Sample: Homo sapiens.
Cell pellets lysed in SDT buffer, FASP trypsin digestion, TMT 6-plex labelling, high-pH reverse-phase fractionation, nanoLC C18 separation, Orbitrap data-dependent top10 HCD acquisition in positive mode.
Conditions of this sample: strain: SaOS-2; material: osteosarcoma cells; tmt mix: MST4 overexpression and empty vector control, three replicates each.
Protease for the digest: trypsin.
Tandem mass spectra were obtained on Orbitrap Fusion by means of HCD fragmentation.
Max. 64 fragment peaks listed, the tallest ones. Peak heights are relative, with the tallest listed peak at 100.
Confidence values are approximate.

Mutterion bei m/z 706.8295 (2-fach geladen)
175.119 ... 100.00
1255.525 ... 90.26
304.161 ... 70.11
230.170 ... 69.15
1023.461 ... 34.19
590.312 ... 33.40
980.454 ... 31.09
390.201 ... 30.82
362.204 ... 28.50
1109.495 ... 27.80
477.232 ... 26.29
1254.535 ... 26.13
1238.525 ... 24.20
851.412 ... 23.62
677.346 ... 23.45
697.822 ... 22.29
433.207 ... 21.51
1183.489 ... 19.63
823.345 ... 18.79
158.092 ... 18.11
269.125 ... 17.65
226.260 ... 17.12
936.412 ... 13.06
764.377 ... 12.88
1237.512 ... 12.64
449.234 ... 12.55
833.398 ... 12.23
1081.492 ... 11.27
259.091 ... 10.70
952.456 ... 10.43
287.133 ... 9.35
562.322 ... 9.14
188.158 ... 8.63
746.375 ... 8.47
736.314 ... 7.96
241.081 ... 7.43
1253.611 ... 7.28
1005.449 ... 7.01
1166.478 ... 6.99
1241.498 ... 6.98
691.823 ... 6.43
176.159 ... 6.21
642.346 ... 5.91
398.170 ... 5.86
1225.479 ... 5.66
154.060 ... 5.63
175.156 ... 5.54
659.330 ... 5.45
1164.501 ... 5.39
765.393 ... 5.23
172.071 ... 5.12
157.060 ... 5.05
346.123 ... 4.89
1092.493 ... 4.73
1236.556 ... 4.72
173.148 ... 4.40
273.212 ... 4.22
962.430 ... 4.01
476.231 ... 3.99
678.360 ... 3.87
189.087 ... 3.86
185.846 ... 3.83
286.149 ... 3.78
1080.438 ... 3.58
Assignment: [+229.1629]-C[+57.0215]SLSSSEEER (0.99)
Modifications: a TMT 6/10/11-plex tag on the N-terminus and carbamidomethylation on C1
Calculated mass: 1411.6452 Da
Precursor error: -0.5 ppm
Cleavages seen: 9 of 9
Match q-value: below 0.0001
Protein: NHS-like protein 1 (NHSL1, Q5SYE7)
Residues: 162-171
Order taken from the database: none
Peak identities:
175.119 ... 100.00 "y(1)"
1255.525 ... 90.26 "?"
304.161 ... 70.11 "y(2)"
230.170 ... 69.15 "intact tag"
1023.461 ... 34.19 "y(9)"
590.312 ... 33.40 "b(3)"
980.454 ... 31.09 "b(7)"
390.201 ... 30.82 "b(1)"
362.204 ... 28.50 "a(1)"
1109.495 ... 27.80 "b(8)"
477.232 ... 26.29 "b(2)"
1254.535 ... 26.13 "?"
1238.525 ... 24.20 "b(9)"
851.412 ... 23.62 "b(6)"
677.346 ... 23.45 "b(4)"
697.822 ... 22.29 "parent-H2O²⁺"
433.207 ... 21.51 "y(3)"
1183.489 ... 19.63 "?"
823.345 ... 18.79 "y(7)"
158.092 ... 18.11 "y(1)-NH3"
269.125 ... 17.65 "?"
226.260 ... 17.12 "?"
936.412 ... 13.06 "y(8)"
764.377 ... 12.88 "b(5)"
1237.512 ... 12.64 "?"
449.234 ... 12.55 "a(2)"
833.398 ... 12.23 "b(6)-H2O"
1081.492 ... 11.27 "?"
259.091 ... 10.70 "internal-EE"
952.456 ... 10.43 "a(7)"
287.133 ... 9.35 "y(2)-NH3"
562.322 ... 9.14 "a(3)"
188.158 ... 8.63 "?"
746.375 ... 8.47 "b(5)-H2O"
736.314 ... 7.96 "y(6)"
241.081 ... 7.43 "internal-EE-H2O"
1253.611 ... 7.28 "?"
1005.449 ... 7.01 "y(9)-H2O"
1166.478 ... 6.99 "?"
1241.498 ... 6.98 "?"
691.823 ... 6.43 "?"
176.159 ... 6.21 "?"
642.346 ... 5.91 "?"
398.170 ... 5.86 "?"
1225.479 ... 5.66 "?"
154.060 ... 5.63 "?"
175.156 ... 5.54 "?"
659.330 ... 5.45 "b(4)-H2O"
1164.501 ... 5.39 "?"
765.393 ... 5.23 "?"
172.071 ... 5.12 "?"
157.060 ... 5.05 "?"
346.123 ... 4.89 "internal-SEE"
1092.493 ... 4.73 "?"
1236.556 ... 4.72 "?"
173.148 ... 4.40 "?"
273.212 ... 4.22 "?"
962.430 ... 4.01 "b(7)-H2O"
476.231 ... 3.99 "?"
678.360 ... 3.87 "?"
189.087 ... 3.86 "?"
185.846 ... 3.83 "?"
286.149 ... 3.78 "y(2)-H2O"
1080.438 ... 3.58 "?"